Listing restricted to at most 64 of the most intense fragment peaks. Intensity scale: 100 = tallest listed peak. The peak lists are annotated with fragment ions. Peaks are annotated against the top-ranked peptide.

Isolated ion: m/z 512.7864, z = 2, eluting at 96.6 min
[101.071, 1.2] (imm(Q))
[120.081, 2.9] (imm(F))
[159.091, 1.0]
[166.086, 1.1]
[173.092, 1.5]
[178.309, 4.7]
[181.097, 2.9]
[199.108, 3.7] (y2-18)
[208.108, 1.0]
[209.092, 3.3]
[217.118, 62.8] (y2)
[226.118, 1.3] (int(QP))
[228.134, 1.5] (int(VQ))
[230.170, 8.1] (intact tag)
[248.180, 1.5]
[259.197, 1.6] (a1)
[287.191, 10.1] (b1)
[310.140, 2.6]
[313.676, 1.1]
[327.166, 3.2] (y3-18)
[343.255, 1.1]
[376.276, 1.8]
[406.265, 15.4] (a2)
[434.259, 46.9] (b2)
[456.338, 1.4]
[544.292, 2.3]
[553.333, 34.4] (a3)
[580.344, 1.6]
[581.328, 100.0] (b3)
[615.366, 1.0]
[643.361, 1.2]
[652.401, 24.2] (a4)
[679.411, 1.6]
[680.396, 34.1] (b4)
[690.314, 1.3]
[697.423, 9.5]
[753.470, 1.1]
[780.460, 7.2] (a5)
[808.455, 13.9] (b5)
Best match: [TMT6plex]-GFFVQPT
Certainty: high, 90%
Mods: a TMT 6/10/11-plex tag on the N-terminus | Formula: C47[13C]4H74N9[15N]O12 | Error: -1.0 ppm | Explained intensity: 89% | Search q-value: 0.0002 | Peptide ends: one end was not made by the enzyme

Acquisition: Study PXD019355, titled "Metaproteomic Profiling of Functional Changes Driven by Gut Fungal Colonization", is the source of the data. Source species: Mus musculus. Sample details: material: jejunal tissue. Proteolytic enzyme: trypsin. Mass spectrometer: Orbitrap Fusion Lumos. Fragmentation method: HCD.